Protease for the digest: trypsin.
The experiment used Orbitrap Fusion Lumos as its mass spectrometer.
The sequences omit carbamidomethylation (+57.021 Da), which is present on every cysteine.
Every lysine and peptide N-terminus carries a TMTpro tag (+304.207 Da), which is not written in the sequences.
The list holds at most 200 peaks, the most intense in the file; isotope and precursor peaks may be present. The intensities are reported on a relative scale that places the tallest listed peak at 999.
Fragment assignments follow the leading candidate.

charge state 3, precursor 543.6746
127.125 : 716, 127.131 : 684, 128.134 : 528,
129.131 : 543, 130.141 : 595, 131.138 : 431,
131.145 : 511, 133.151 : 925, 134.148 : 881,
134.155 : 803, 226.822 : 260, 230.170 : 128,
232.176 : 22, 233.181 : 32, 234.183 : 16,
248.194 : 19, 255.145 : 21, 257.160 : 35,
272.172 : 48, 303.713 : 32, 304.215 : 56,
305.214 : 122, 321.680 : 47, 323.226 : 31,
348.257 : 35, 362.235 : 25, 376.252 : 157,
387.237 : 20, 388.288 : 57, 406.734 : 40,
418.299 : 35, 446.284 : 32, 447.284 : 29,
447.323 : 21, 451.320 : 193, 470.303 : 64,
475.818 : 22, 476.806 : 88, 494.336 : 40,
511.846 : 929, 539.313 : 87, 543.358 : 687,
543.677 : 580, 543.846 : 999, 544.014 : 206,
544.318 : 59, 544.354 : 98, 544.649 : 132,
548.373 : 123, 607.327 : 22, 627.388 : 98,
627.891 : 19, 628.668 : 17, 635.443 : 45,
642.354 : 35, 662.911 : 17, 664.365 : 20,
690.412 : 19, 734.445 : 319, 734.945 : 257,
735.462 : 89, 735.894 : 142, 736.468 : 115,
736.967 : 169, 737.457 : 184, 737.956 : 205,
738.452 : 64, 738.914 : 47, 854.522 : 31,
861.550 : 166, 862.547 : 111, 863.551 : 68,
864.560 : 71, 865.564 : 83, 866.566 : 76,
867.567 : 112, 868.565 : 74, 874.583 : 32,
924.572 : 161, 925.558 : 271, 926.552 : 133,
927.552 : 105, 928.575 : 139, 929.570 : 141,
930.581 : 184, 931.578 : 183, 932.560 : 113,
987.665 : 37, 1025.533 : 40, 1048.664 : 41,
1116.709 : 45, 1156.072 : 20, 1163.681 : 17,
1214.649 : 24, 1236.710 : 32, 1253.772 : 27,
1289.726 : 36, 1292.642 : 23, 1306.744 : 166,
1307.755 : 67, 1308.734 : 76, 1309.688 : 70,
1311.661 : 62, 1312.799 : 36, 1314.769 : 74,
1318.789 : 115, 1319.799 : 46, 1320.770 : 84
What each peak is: y2 +PR = 272.172, y5 +GLK = 874.583, y6 +L = 987.665, y6++ = 494.336, y7 +E = 1116.709, y8 +H = 1253.772, y8++ = 627.388, b1 +A = 376.252, b2++ +H = 257.160, b3 +E = 642.354, b3++ = 321.680, b5++ +LG = 406.734, y2-NH3 = 255.145, a1 = 348.257, precursor+++ = 543.677, intact tag = 305.214, reporter = 127.125, reporter = 127.131, reporter = 128.134, reporter = 129.131, reporter = 130.141, reporter = 131.138, reporter = 131.145, reporter = 133.151, reporter = 134.148, reporter = 134.155, precursor+++ iso1 = 544.014, y8++ iso1 = 627.891
Proposed sequence: AHELGLKPR (fairly confident, 90%)
Modifications: only the fixed ones
Formula: C61[13C]14H127N17[15N]4O18
Precursor error: +0.0 ppm
Explained intensity: 47%
Neutral mass: 1628.002 Da